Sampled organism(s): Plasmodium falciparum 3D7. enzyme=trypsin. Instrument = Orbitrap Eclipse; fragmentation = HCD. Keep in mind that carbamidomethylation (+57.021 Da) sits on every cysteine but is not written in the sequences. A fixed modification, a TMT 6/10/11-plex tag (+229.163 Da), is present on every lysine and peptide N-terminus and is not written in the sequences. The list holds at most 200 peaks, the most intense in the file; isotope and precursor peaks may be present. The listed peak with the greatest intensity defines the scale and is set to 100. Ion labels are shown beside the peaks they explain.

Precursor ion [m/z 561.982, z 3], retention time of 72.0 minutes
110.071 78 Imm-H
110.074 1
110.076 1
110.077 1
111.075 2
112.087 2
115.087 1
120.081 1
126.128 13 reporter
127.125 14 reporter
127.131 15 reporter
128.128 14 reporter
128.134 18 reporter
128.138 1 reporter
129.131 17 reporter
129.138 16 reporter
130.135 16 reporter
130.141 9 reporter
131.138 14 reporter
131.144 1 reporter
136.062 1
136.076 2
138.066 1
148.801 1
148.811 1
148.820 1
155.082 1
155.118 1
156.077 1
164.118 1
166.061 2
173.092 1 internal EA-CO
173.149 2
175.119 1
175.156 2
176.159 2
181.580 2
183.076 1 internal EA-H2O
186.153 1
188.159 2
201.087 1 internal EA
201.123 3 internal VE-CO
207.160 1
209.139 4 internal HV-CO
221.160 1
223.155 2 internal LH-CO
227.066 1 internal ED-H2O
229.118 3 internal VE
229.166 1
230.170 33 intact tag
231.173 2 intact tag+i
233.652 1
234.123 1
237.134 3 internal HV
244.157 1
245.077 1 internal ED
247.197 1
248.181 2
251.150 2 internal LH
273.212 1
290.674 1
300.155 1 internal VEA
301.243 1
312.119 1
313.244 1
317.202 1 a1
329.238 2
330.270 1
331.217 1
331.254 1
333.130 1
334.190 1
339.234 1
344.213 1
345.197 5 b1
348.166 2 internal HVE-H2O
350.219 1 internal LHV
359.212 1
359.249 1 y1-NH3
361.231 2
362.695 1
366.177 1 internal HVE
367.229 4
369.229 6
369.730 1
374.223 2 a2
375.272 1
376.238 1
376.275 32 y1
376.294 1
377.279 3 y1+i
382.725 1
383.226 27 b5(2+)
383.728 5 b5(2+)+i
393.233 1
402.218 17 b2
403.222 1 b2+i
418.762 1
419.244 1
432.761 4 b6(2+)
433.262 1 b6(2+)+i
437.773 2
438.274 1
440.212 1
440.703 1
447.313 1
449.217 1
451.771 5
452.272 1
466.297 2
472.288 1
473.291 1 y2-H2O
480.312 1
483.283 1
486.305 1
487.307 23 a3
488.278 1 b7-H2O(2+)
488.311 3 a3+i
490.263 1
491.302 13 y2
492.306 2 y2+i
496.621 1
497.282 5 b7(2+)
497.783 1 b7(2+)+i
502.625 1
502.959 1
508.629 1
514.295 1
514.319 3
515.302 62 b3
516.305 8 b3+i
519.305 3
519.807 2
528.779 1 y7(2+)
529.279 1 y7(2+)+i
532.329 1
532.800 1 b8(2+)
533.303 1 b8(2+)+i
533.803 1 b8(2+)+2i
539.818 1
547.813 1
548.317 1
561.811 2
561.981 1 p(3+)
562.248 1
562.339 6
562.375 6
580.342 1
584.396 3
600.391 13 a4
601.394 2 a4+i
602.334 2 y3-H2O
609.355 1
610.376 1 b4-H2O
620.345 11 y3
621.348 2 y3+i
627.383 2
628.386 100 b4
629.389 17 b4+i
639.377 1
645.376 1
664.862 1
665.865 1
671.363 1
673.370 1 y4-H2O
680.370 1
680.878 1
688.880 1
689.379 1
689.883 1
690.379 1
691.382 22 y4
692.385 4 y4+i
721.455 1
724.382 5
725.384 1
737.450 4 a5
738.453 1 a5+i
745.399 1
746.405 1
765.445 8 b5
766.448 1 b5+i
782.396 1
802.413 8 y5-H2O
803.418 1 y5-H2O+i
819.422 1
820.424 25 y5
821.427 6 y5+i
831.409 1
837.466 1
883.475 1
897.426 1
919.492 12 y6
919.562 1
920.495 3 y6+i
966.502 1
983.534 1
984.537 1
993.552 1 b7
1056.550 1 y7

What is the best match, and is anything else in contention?
N(+0.98)GILHVEAEDK
Confidence in the match: 99%